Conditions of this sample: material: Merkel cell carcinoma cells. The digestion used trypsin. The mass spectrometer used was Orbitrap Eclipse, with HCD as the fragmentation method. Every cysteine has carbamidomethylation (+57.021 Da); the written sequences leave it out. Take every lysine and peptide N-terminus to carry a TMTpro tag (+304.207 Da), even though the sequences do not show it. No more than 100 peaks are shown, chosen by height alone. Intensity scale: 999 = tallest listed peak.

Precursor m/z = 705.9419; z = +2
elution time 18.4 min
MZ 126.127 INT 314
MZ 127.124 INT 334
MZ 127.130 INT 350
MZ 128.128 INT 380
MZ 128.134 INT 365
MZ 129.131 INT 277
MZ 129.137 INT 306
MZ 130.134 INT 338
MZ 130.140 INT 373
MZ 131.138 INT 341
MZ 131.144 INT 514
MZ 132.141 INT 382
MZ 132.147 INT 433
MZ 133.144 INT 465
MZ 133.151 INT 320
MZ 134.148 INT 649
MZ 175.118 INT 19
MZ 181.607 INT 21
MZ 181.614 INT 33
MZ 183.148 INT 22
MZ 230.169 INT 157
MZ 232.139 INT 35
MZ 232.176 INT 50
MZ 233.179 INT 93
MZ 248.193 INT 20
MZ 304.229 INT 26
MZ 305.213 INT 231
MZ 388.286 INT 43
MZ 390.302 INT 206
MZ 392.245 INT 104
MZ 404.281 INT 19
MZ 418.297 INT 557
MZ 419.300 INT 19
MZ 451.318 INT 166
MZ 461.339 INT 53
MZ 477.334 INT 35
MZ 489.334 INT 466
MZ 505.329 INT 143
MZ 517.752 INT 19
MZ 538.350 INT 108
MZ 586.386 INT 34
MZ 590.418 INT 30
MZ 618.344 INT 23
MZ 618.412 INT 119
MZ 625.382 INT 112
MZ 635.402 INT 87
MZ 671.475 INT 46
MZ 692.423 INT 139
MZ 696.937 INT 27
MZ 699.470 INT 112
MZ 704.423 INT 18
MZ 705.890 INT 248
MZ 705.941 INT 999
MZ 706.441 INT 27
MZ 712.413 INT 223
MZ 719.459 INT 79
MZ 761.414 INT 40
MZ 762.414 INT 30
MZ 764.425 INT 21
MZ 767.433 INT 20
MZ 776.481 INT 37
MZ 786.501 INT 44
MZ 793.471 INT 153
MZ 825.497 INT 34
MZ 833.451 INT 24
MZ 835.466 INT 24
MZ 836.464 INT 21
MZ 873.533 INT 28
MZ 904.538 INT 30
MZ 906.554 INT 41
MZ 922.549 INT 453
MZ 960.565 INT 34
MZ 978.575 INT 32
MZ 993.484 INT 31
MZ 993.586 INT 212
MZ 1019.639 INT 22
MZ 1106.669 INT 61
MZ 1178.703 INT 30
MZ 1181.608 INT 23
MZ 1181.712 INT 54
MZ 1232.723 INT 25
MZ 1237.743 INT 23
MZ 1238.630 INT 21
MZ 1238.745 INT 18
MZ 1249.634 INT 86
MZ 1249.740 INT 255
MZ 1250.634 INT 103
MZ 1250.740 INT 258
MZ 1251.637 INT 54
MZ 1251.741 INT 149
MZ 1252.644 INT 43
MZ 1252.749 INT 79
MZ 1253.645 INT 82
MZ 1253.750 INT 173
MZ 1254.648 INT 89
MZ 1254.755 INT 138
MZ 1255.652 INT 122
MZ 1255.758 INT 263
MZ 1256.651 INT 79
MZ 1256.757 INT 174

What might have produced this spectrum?
SLITGPSK, 99%

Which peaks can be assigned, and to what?
126.127 reporter ion
127.124 reporter ion
127.130 reporter ion
128.128 reporter ion
128.134 reporter ion
129.131 reporter ion
129.137 reporter ion
130.134 reporter ion
130.140 reporter ion
131.138 reporter ion
131.144 reporter ion
132.141 reporter ion
132.147 reporter ion
133.144 reporter ion
133.151 reporter ion
134.148 reporter ion
305.213 whole tag
392.245 b1
451.318 y1
477.334 a2
505.329 b2
538.350 y2
590.418 a3
618.412 b3
635.402 y3
692.423 y4
696.937 p-H2O++
705.941 p++
706.441 p++ isotope
719.459 b4
776.481 b5
793.471 y5
873.533 b6
906.554 y6
960.565 b7
1019.639 y7

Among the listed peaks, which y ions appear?
y1, y2, y3, y4, y5, y6 and y7.

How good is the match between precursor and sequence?
theoretical_mz=705.9442; error=-3.3 ppm.